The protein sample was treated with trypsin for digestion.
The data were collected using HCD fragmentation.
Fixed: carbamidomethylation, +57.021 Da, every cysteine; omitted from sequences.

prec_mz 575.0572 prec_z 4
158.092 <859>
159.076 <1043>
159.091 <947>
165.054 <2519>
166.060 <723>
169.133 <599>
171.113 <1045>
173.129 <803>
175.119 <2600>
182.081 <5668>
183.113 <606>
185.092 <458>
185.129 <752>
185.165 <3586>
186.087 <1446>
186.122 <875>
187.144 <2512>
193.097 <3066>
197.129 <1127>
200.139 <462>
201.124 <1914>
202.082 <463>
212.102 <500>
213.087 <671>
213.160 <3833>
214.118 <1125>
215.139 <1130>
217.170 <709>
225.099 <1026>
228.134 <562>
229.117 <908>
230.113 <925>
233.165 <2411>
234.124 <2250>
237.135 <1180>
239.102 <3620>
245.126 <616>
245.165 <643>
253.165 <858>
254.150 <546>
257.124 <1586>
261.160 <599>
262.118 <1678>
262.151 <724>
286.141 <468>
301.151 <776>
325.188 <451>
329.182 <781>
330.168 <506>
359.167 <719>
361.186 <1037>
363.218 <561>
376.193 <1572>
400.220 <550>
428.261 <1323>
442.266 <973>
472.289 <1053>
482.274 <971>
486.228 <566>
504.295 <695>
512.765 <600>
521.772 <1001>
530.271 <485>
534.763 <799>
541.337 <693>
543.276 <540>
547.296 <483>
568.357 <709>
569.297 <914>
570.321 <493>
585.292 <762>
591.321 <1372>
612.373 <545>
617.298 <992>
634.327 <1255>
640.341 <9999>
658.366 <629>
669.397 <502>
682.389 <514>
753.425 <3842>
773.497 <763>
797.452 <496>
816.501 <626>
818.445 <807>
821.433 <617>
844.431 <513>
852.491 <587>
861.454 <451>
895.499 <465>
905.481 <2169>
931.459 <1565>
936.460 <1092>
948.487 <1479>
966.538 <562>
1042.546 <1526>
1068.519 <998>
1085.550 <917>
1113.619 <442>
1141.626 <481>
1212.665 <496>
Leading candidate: ASIRPDIVNFVHSNISK[+43.0058]NSR
Assignment confidence: 90%
Formula: C98H161N33O31
Calculated monoisotopic mass: 2296.2036 Da
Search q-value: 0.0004
Observed mass: 2296.200 Da
Annotation:
| m/z | ion |
|---|---|
| 640.34 | b6 |
| 753.43 | b7 |
| 175.12 | y1 |
| 376.19 | y3 |
| 931.46 | y8-NH3 |
| 948.49 | y8 |
| 428.26 | b4 |
| 634.33 | y5 |
| 159.08 | b2 |
| 361.19 | VNF internal |
| 1068.52 | y9-NH3 |
| 617.30 | y5-NH3 |
| 482.27 | IRPD internal |
| 1085.55 | y9 |
| 158.09 | y1-NH3 |
| 534.76 | y9-NH3^2+ |
| 262.15 | y2 |
| 359.17 | y3-NH3 |
| 245.13 | y2-NH3 |
| 852.49 | b8 |
| 966.54 | b9 |
| 254.15 | b3-H2O |
| 543.28 | y9^2+ |
| 844.43 | y7-NH3 |
| 1212.67 | b11 |
| 530.27 | y4-NH3 |
| 547.30 | y4 |
| 861.45 | y7 |